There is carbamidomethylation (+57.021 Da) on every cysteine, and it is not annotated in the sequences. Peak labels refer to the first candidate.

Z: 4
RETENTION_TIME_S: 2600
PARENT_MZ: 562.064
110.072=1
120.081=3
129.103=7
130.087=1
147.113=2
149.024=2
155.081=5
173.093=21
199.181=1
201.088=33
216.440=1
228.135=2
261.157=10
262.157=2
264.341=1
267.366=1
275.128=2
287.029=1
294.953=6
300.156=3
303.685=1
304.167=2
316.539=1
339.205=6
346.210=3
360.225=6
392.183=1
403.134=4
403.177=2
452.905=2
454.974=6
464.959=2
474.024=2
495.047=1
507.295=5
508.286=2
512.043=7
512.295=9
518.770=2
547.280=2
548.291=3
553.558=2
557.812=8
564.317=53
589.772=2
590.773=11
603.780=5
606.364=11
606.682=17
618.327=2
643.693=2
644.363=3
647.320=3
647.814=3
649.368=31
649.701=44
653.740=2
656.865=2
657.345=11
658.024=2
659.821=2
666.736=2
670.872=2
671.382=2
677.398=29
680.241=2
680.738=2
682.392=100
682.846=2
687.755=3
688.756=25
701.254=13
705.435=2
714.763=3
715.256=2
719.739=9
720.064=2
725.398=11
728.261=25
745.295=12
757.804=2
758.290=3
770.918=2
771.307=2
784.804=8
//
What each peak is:
y1 +K	147.113
y3 +AQ	346.210
y5 +FL	606.364
y5++	303.685
y6 +V	705.435
y16+++	606.682
y17+++ +Q	649.368
y18+++ +V	682.392
y18++++	512.043
y19+++ +E	725.398
b2 +AE	201.088
b3 +V	300.156
b12++	657.345
b14++ +NL	770.918
y1-H2O	129.103
y1-NH3	130.087
a2	173.093
precursor-NH3++++	557.812
F immonium	120.081
y18++++ 13C	512.295
y17+++ 13C	649.701
Leading candidate: AEVQSNRGLTKENLVFLAQK
Confidence: 0.90
Other candidates: none found
Monoisotopic mass: 2244.2226 Da; Share of listed intensity explained: 50%; Cleavages seen: 9 of 19; Observed mass: 2244.227 Da

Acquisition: The sample was obtained from Homo sapiens. Digestion enzyme: trypsin. Tandem mass spectra were obtained by HCD.